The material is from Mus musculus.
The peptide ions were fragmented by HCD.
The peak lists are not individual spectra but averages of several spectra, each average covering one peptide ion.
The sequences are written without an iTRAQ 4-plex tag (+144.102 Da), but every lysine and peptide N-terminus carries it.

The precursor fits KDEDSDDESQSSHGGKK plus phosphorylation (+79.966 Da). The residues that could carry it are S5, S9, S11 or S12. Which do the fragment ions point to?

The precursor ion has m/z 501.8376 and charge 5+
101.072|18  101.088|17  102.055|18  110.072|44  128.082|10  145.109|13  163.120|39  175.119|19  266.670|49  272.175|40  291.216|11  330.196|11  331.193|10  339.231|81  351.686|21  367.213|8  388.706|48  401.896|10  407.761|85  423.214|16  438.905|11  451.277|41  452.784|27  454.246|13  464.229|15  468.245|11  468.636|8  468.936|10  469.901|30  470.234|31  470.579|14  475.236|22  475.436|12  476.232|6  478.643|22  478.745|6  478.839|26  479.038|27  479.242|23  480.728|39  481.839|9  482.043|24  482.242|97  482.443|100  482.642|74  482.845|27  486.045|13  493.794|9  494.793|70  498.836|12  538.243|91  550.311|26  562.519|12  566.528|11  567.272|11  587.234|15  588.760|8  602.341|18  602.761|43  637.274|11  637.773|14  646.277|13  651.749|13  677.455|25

Ion(s) b7^2 at 587.234, y9^2 at 602.341 and b8^2 at 651.749: match for S5, no match for S9. On the basis of y7^2 at 494.793, b7^2 at 587.234 and y9^2 at 602.341, the site that fits is S5, not S11. The site that agrees with y6^2 at 451.277, y7^2 at 494.793 and y9^2 at 602.341 is S5 and not S12. It sits on S5: KDEDS[+79.9663]DDESQSSHGGKK.

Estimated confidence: 99%
Interpreted peaks:
482.443  precursor-H3PO4^5 iso1
482.242  precursor-H3PO4^5
538.243  b7-H3PO4^2
407.761  y5^2
339.231  y4^2
482.642  precursor-H3PO4^5 iso2
494.793  y7^2
266.670  b2^2
388.706  b4^2
110.072  imm(H)
602.761  b8-H3PO4^2
451.277  y6^2
272.175  y5^3
480.728  b6-H3PO4^2
482.845  precursor-H3PO4^5 iso3
550.311  y8-NH3^2
677.455  y4
102.055  imm(E)
602.341  y9^2
101.072  imm(Q)
423.214  b5-H3PO4^2
587.234  b7^2
651.749  b8^2
145.109  whole tag
646.277  b9-H3PO4^2
291.216  y1
330.196  y7^3
401.896  y9^3
331.193  b3^2